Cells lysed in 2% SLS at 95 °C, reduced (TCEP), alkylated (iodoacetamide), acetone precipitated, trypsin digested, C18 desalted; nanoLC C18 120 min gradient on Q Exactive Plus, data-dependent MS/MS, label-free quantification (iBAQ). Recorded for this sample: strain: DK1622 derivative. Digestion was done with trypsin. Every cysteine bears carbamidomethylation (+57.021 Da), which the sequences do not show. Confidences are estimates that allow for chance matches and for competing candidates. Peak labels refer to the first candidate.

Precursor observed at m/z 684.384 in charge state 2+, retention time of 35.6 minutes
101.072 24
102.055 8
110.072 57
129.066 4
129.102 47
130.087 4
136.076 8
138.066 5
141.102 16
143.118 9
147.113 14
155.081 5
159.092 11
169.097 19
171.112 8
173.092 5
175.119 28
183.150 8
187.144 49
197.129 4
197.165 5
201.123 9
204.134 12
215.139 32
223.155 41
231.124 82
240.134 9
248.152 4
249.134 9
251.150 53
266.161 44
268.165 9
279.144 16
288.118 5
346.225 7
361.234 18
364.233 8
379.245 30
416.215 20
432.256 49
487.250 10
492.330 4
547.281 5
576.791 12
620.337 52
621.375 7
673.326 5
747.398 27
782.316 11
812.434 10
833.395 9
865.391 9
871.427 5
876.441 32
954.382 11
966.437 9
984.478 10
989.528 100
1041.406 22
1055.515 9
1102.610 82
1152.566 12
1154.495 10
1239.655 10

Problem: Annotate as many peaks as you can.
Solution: y1 175.12, y4 432.26, y5 547.28, y7 747.40, y8 876.44, y9 989.53, y10 1102.61, y11++ 620.34, b2 266.16, b3 379.25, b4 492.33, b5 621.38, b2-H2O 248.15, b2-NH3 249.13, b3-H2O 361.23, internal-SI 201.12, internal-HI-CO 223.16, internal-HI 251.15, internal-HIL 364.23, imm E 102.06, imm H 110.07

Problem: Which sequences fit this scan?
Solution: KHILESIDGSLR (99%)
Looks chimeric with: QLTSHPDADSEPTWAPDGK (3+, m/z 684.65): y1 147.11, y2 204.13, y4 416.22, y5 487.25, y6 673.33, y8 871.43